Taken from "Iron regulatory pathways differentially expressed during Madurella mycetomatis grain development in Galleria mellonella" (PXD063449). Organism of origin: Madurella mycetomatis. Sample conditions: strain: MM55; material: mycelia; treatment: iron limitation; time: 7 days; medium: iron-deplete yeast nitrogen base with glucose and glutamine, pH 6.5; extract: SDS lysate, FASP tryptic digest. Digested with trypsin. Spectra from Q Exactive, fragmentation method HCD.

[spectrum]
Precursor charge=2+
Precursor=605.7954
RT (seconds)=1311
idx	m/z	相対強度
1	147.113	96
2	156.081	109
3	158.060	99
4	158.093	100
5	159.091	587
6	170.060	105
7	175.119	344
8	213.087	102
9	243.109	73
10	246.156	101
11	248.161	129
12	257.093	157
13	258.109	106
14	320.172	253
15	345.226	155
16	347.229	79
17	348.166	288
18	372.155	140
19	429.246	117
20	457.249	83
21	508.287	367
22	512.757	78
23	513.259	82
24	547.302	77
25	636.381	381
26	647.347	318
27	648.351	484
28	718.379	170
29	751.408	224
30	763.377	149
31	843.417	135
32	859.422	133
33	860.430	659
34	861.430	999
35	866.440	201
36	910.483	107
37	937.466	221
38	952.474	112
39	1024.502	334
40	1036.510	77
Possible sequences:
  WSADDKYVAR (99%)
Chemical formula: C54H79N15O17
Error: -1.3 ppm
Share of listed intensity explained: 37%
Cleavages seen: 9 of 9
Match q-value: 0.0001
Protein: Eukaryotic translation initiation factor 3 subunit B (PRT1, A0A175VUQ0)
Organism: Madurella mycetomatis
Residues whose order the peaks leave open: none
Fragment annotation: 175.119 y1; 246.156 y2; 345.226 y3; 508.287 y4; 636.381 y5; 751.408 y6; 866.440 y7; 937.466 y8; 1024.502 y9; 512.757 y9(2+); 158.093 y1-17; 159.091 immonium W; 513.259 y9(2+) iso1